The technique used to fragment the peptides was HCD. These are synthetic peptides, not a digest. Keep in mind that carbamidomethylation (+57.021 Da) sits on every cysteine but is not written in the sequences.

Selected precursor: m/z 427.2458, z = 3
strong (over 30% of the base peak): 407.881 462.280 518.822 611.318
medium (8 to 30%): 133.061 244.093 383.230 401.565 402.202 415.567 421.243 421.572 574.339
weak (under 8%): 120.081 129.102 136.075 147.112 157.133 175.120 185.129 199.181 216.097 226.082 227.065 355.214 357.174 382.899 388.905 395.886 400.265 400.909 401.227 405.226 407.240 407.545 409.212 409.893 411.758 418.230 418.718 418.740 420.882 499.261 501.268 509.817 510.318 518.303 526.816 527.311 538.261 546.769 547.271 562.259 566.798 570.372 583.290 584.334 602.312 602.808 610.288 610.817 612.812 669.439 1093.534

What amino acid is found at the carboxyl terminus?
Arginine, written R.

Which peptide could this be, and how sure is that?
DQLTLRLHQR, 99%

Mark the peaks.
175.120	y1
355.214	y5(2+)
411.758	y6(2+)
462.280	y7(2+)
518.822	y8(2+)
388.905	y9(3+)
244.093	b2
357.174	b3
509.817	y8-18(2+)
574.339	y9-17(2+)
226.082	b2-18
227.065	b2-17
216.097	a2
421.243	precursor-18(3+)
421.572	precursor-17(3+)